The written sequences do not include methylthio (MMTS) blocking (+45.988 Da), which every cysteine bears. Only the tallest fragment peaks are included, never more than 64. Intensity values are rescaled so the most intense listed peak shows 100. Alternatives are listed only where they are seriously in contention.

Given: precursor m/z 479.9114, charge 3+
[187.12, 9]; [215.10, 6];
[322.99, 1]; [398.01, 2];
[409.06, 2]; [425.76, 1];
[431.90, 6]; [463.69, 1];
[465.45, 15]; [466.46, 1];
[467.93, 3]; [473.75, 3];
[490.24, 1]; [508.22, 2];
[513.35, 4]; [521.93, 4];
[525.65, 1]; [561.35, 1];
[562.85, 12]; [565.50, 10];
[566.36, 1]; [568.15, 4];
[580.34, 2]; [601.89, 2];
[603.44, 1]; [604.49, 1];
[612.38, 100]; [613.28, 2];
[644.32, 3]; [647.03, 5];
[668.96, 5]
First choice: TLVVHEDPDDLGK
Probability: 99%
Modifications: none
Error: -1.6 ppm
Intensity explained: 66%
Bonds covered: 5 of 12
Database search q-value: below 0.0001
Residues whose order the peaks leave open: H5-D7, P8-K13
Ions assigned:
612.38  y11²⁺
562.85  y10²⁺
187.12  a2 or y2-NH3
215.10  b2
668.96  y12²⁺
513.35  y9²⁺
644.32  y6

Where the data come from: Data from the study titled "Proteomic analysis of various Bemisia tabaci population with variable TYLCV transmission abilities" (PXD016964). The specimen is from Bemisia tabaci. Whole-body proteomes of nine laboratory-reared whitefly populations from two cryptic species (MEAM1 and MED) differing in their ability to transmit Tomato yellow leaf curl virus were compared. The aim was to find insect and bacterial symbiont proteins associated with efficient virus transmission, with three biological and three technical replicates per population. Digestion protease: trypsin. Mass spectrometer used: LTQ Orbitrap Velos. Expect fragment mass errors of up to 0.5 m/z.